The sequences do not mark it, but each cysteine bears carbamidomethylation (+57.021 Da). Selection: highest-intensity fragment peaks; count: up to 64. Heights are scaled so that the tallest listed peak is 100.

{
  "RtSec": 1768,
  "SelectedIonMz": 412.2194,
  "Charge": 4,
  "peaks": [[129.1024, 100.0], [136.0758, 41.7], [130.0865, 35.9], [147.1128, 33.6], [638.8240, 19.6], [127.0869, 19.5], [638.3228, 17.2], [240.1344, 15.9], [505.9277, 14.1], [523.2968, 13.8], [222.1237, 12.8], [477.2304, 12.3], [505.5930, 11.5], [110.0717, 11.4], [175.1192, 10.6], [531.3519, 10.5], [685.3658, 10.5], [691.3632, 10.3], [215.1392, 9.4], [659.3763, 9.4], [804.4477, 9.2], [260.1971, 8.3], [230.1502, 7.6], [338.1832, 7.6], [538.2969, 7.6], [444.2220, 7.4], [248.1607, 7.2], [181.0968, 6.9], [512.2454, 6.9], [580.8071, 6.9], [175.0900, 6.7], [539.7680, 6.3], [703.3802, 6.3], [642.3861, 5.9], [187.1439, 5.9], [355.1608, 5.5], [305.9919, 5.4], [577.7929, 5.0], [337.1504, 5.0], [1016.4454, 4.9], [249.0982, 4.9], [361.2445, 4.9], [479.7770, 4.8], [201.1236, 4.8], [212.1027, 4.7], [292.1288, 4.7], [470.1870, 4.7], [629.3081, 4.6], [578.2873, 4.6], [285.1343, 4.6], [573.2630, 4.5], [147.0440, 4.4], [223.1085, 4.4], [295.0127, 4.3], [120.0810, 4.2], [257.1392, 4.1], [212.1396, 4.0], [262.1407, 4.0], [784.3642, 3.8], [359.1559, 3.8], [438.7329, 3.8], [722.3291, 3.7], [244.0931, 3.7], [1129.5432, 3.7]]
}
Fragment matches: y1 = 147.1128; y2 = 260.1971; y3 = 361.2445; y6 = 703.3802; y8^2 = 479.7770; y9^2 = 523.2968; y10^2 = 580.8071; y11^2 = 638.3228; b10^2 = 577.7929; y1-H2O = 129.1024; y1-NH3 = 130.0865; y6-H2O = 685.3658; a2 = 215.1392; internal KDD = 359.1559; y11^2+i = 638.8240
Peptide: IEKDDSVRPNMTLK
Chance of being right: 0.99
Alternatives: nothing close
Mods: none; Bond coverage: 9 of 13; From protein: Intermembrane lipid transfer protein VPS13C (VPS13C, Q709C8); Position in protein: 2093-2106; Taxon: Homo sapiens; Neutral mass: 1644.848 Da

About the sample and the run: organism=Homo sapiens. Enzyme: trypsin. The peptide ions were fragmented by HCD.